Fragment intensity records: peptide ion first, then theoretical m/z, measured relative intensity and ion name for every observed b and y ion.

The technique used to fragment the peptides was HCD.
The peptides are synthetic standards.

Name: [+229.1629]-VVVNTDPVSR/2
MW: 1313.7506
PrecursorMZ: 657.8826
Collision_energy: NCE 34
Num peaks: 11
175.1190 7 y1
329.2386 15 b1
428.3070 12 b2
458.2722 100 y4
527.3754 7 b3
641.4184 3 b4
742.4661 2 b5
788.3897 3 y7
857.4930 63 b6
887.4581 3 y8
986.5266 10 y9

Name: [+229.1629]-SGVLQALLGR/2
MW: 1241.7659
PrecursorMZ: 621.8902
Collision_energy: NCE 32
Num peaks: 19
175.1190 61 y1
232.1404 19 y2
317.2022 38 b1
329.2057 3 y6++
345.2245 14 y3
374.2237 18 b2
458.3085 11 y4
473.2921 53 b3
529.3456 17 y5
586.3762 41 b4
657.4042 25 y6
714.4348 45 b5
770.4883 45 y7
785.4719 100 b6
869.5567 12 y8
898.5559 83 b7
926.5782 51 y9
1011.6400 34 b8
1068.6615 33 b9

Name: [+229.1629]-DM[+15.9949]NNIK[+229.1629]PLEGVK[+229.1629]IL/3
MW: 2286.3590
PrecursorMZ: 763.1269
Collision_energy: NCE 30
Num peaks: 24
345.1971 19 b1
492.2325 2 b2
549.3602 5 y8++
595.8338 100 b6++
602.4438 13 y3
606.2755 2 b3
644.3602 3 b7++
700.9022 13 b8++
701.5123 2 y4
720.3184 3 b4
727.9892 29 y9++
758.5338 18 y5
765.4235 22 b9++
784.5312 7 y10++
793.9343 3 b10++
833.4025 5 b5
841.5527 3 y11++
843.4684 5 b11++
887.5764 10 y6
898.5741 6 y12++
972.0918 5 y13++
1097.7131 44 y8
1190.6604 2 b6
1454.9711 2 y9

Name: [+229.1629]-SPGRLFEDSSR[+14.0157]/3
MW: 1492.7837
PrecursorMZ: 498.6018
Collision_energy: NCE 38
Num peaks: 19
189.1346 64 y1
276.1666 7 y2
314.1924 47 b4++
317.2022 59 b1
363.1987 100 y3
370.7345 3 b5++
377.6719 2 y6++
444.2687 5 b6++
471.2765 20 b3
478.2256 47 y4
508.7899 15 b7++
540.7753 3 y9++
566.3034 95 b8++
589.3016 38 y10++
607.2682 57 y5
609.8195 18 b9++
653.3354 22 b10++
754.3366 51 y6
867.4207 25 y7